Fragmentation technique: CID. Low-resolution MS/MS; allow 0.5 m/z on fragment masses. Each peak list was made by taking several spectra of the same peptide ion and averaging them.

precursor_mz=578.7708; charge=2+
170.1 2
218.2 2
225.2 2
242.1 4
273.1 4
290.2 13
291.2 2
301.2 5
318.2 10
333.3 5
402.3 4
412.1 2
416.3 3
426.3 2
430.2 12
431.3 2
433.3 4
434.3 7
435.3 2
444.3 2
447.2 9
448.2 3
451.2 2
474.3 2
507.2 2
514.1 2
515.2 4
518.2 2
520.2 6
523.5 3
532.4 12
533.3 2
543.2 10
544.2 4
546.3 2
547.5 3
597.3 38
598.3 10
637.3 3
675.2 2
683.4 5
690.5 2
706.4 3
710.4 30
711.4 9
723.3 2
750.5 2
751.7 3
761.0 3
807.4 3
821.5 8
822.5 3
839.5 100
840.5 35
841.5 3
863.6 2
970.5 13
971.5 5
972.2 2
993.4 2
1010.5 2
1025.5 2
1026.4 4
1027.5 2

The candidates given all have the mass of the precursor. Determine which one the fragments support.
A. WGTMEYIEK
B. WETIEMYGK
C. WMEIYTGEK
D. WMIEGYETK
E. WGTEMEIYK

WMEIYTGEK, option C. Count the b and y ions that match: 2 for A, 3 for B, 10 for C, 6 for D and 4 for E.

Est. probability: 99%
Fragment ions: a_2 at 290.2, b_2-NH3 at 301.2, b_2 at 318.2, y_3 at 333.3, y_4-H2O at 416.3, b_3-NH3 at 430.2, b_3-NH3 M+1 at 431.3, y_4 at 434.3, y_4 M+1 at 435.3, b_3 at 447.2, b_3 M+1 at 448.2, a_4 at 532.4, y_5 at 597.3, y_5 M+1 at 598.3, y_6 at 710.4, y_6 M+1 at 711.4, y_7-H2O at 821.5, y_7 at 839.5, y_7 M+1 at 840.5, y_8 at 970.5, y_8 M+1 at 971.5, b_8 at 1010.5